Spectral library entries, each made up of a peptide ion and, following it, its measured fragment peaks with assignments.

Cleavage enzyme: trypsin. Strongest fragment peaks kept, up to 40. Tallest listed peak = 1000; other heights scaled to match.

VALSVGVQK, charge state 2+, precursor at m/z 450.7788
72.081; 1000 imm V
86.097; 953 imm L/I
143.118; 528 a2+
171.113; 386 b2+
129.102; 288 y1-H2O+
120.081; 273
70.066; 208
617.364; 199 y6+
233.165; 179
518.221; 177
84.081; 153 imm K-NH3
431.259; 147 y4+
84.045; 138 imm Q-NH3
147.113; 121 y1+
130.086; 109 y1-NH3+
275.171; 108 y2+
530.329; 107 y5+
201.123; 106 int. LS
101.071; 94 imm Q
258.145; 81 y2-NH3+
382.135; 75
730.441; 72 y7+
591.348; 66
110.071; 62
267.115; 40
257.161; 37 y2-H2O+
641.328; 36
230.149; 33
282.990; 32
504.312; 32
217.106; 30
284.196; 29 b3+
173.129; 29 int. LS-CO
353.218; 29 b4-H2O+
239.151; 28
131.081; 27
157.134; 27
260.196; 27
239.174; 26
526.299; 26
Chance of being right: 0.99

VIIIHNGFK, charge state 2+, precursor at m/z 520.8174
86.097; 1000 imm L/I
185.165; 826 a2+
213.160; 320 b2+
72.082; 290 imm V
602.304; 243 y5+
715.389; 232 y6+
147.113; 201 y1+
828.472; 200 y7+
110.072; 171 imm H
129.103; 156 y1-H2O+
199.181; 155 int. II-CO
230.114; 150
136.076; 142
84.081; 139 imm K-NH3
130.086; 133 y1-NH3+
465.245; 121 y4+
414.739; 99 y7++
617.338; 86
685.325; 75
391.693; 65
567.286; 64
780.400; 63
252.109; 62 int. HN
227.176; 58 int. II
260.195; 57
434.238; 55
666.354; 49
326.244; 47 b3+
585.280; 44 y5-NH3+
183.150; 43
454.204; 43
120.081; 42 imm F
133.086; 40
478.278; 39 int. IIHN
364.234; 39 int. IIH
471.282; 38 y8++
669.293; 36
351.202; 35 y3+
437.249; 35
232.058; 34
Chance of being right: 0.99

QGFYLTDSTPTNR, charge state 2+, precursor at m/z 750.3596
891.417; 1000 y8+
136.076; 845 imm Y
333.156; 530 b3+
1004.502; 511 y9+
675.341; 485 y6+
487.262; 465 y4+
790.369; 455 y7+
1167.563; 400 y10+
741.355; 392 precursor-H2O++
120.081; 306 imm F
451.198; 265
479.193; 231 b4-NH3+
316.129; 210 b3-NH3+
186.087; 199 b2+
168.077; 195 b2-H2O+
588.310; 121 y5+
283.144; 109 int. FY-CO
496.219; 97 b4+
175.119; 96 y1+
1314.630; 95 y11+
470.235; 94 y4-NH3+
199.181; 86
478.210; 83 b4-H2O+
368.160; 81 int. GFY
315.145; 77 b3-H2O+
807.364; 70 b7-H2O+
450.214; 67
468.225; 59 a4+
169.061; 57 b2-NH3+
693.329; 57 b6-NH3+
311.139; 56 int. FY
1371.660; 54 y12+
564.286; 54
873.403; 53 y8-H2O+
249.160; 51
592.278; 49 b5-NH3+
893.412; 48
581.309; 43
986.487; 42 y9-H2O+
769.337; 42
Chance of being right: 0.99

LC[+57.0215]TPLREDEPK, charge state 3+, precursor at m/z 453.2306
244.166; 1000 y2+
622.802; 540 y10++
129.103; 484 y1-H2O+
542.787; 367 y9++
131.118; 358
147.113; 275 y1+
841.407; 253
492.263; 244 y8++
226.156; 221 y2-H2O+
1001.440; 195
671.445; 193
355.198; 174 y3-H2O+
740.360; 165 int. PLREDE
274.123; 162 b2+
712.364; 154
130.087; 144 y1-NH3+
199.181; 143
157.134; 131
234.091; 127
136.076; 125
983.526; 124 y8+
171.077; 119
872.396; 114
680.291; 113
257.096; 112
235.075; 110
488.285; 107
261.156; 96
154.050; 94
110.072; 92
617.331; 91
611.318; 90 int. PLRED
143.082; 89
173.092; 84
246.127; 78 a2+
520.772; 75
672.280; 70
487.324; 67
215.139; 62
284.163; 61
Chance of being right: 0.99